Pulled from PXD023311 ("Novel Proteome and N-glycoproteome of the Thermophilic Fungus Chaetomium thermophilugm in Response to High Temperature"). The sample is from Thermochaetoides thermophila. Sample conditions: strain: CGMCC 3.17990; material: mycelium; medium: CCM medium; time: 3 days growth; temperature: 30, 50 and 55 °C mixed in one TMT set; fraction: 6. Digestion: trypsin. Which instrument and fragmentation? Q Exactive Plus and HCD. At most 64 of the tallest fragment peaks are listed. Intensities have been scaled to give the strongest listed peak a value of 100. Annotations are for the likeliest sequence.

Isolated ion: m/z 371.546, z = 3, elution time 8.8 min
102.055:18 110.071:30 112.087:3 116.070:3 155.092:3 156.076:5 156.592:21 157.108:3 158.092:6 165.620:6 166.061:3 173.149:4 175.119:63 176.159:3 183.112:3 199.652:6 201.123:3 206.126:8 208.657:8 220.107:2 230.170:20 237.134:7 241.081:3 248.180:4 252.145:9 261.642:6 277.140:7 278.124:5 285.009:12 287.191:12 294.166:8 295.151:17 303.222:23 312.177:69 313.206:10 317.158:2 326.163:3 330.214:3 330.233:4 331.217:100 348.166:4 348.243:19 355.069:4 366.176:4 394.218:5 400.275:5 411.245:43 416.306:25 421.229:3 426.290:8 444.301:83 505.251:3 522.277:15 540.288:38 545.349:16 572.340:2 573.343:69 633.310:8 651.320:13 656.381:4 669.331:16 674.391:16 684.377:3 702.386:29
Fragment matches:
- y1 +R, 175.119
- y2 +H, 312.177
- y2^2+, 156.592
- y3 +V, 411.245
- y3^2+, 206.126
- y4 +E, 540.288
- y5 +E, 669.331
- b1 +[+229.1629]-T, 331.217
- b2 +I, 444.301
- b3 +E, 573.343
- b4 +E, 702.386
- y1-H2O, 157.108
- y1-NH3, 158.092
- y2-H2O, 294.166
- y2-NH3, 295.151
- y3-NH3, 394.218
- y4-H2O, 522.277
- y4-H2O^2+, 261.642
- y5-H2O, 651.320
- y5-H2O^2+, 326.163
- b2-H2O, 426.290
- b4-H2O, 684.377
- a1, 303.222
- a2, 416.306
- a3, 545.349
- a4, 674.391
- int(VH), 237.134
- int(EVH-H2O), 348.166
- int(EVH), 366.176
- imm. E, 102.055
- imm. H, 110.071
- imm. R-NH3, 112.087
- intact tag, 230.170
Putative peptide: [+229.1629]-TIEEVHR
Probability: 99%
Mods: a TMT 6/10/11-plex tag on the N-terminus
Chemical formula: C45[13C]4H82N13[15N]O15
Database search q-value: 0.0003
Source protein: Saccharopine dehydrogenase [NADP(+), L-glutamate-forming] (CTHT_0065790, G0SGC1)
Residues: 140-146
Taxon: Chaetomium thermophilum
Residues the ladder does not order: none